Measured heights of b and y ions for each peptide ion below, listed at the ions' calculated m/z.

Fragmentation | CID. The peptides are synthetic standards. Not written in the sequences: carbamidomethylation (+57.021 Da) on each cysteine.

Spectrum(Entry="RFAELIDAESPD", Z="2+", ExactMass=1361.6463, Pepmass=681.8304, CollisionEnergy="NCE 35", m_z=[231.098,318.130,375.214,447.172,458.748,504.257,518.209,523.269,566.785,615.312,617.341,633.236,730.425,746.320,845.452,859.404,916.489,988.447,1045.531,1132.563], relInt=[410,230,20,30,30,40,70,50,160,300,150,320,400,60,110,40,120,40,539,999], label=["y2","y3","b3","y4","b8++","b4","y5","b9++","b10++","b11++","b5","y6","b6","y7","b7","y8","b8","y9","b9","b10"])

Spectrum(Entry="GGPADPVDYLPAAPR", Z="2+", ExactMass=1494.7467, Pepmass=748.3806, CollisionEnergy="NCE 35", m_z=[272.172,283.140,343.209,394.227,398.167,414.246,451.740,495.220,501.274,511.299,549.801,594.288,607.314,624.383,642.833,691.359,709.315,719.870,787.446,872.378,902.473,985.463,1001.541,1082.515,1098.594,1153.552,1213.621,1224.589,1284.658,1321.642], relInt=[100,50,60,10,310,20,10,20,10,799,110,140,90,180,60,440,200,40,130,90,180,529,50,30,999,50,140,140,10,20], label=["y2","b4","y3","y7++","b5","y4","y8++","b6","y9++","y5","y10++","b7","y11++","y6","y12++","y13++","b8","y14++","y7","b9","y8","b10","y9","b11","y10","b12","y11","b13","y12","b14"])

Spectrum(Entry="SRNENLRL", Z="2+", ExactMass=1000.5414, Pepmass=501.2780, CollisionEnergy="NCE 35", m_z=[244.140,288.203,379.711,401.287,435.731,487.226,515.330,601.269,644.373,714.353,758.416], relInt=[111,111,222,222,999,555,444,333,222,444,666], label=["b2","y2","y6++","y3","b7++","b4","y4","b5","y5","b6","y6"])

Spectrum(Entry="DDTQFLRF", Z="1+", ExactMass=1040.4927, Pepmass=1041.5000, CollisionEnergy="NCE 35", m_z=[607.236,710.398,720.320,811.446,876.421,926.473], relInt=[30,10,10,999,70,390], label=["b5","y5","b6","y6","b7","y7"])

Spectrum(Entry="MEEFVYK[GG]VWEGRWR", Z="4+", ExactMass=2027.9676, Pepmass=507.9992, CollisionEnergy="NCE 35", m_z=[259.153,261.090,287.664,352.185,361.198,390.133,410.888,445.225,465.242,494.759,498.265,521.239,537.201,547.288,556.933,590.302,615.828,618.959,633.316,636.270,697.360,728.334,746.894,799.333,820.428], relInt=[30,110,330,70,20,70,240,519,869,999,150,30,120,160,10,260,320,20,400,150,290,20,110,60,70], label=["y3++","b2","y4++","y5++","y2","b3","y8+++","y6++","y9+++","y7++","y10+++","b7++","b4","y11+++","b12+++","y12+++","y8++","b13+++","y13+++","b5","y9++","b10++","y10++","b6","y11++"])

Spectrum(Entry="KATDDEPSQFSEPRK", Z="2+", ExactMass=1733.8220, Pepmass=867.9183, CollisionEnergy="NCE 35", m_z=[301.187,400.267,416.214,529.309,531.241,538.280,602.801,616.341,660.284,668.289,757.336,763.410,768.352,794.866,803.871,844.368,891.468,972.427,978.500,1075.553,1119.495,1204.596,1206.527,1319.623,1335.570,1434.650,1535.697,1588.724,1606.734], relInt=[10,400,170,50,300,60,40,140,290,20,20,240,220,190,999,20,30,60,50,929,70,599,80,420,500,70,40,20,40], label=["b3","y3","b4","y4","b5","y9++","y10++","y5","b6","b12++","b7","y6","y13++","b14++","y14++","b8","y7","b9","y8","y9","b10","y10","b11","y11","b12","y12","y13","b14","y14"])

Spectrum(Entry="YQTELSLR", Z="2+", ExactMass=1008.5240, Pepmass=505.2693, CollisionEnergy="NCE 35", m_z=[288.203,292.129,375.235,393.177,423.738,488.319,522.219,617.362,635.304,718.409,846.468], relInt=[20,410,80,40,20,180,20,130,30,999,10], label=["y2","b2","y3","b3","y7++","y4","b4","y5","b5","y6","y7"])